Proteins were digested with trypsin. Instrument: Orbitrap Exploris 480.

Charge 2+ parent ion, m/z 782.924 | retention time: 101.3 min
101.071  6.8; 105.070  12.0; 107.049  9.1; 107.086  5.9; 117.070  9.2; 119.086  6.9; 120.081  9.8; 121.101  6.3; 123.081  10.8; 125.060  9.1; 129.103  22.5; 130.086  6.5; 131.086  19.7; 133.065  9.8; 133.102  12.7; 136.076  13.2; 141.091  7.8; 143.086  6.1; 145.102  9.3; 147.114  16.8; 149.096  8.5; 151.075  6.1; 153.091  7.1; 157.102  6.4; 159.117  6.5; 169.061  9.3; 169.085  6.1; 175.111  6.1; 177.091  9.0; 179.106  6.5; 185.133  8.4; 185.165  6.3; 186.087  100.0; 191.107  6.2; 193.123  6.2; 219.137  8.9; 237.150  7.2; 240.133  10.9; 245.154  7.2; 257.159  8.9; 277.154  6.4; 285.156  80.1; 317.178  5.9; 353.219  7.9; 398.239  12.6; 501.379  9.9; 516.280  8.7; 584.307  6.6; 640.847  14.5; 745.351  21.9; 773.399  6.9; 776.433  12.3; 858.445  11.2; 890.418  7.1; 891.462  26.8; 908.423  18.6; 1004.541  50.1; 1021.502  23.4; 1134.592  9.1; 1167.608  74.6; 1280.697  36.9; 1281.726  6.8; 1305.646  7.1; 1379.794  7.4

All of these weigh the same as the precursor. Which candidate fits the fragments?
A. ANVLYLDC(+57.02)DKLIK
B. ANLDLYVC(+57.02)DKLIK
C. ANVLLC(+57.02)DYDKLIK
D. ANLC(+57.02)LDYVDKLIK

Option A: ANVLYLDC(+57.02)DKLIK.

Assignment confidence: secure, 99%
Fragment matches:
186.087 b2
285.156 b3
1167.608 y9
1004.541 y8
1280.697 y10
891.462 y7
129.103 y1-H2O
147.114 y1
640.847 y10^2
136.076 immonium Y
398.239 b4
776.433 y6
501.379 y4
169.061 b2-NH3
257.159 a3
1305.646 b11
584.307 y9^2
130.086 y1-NH3
277.154 int(LY)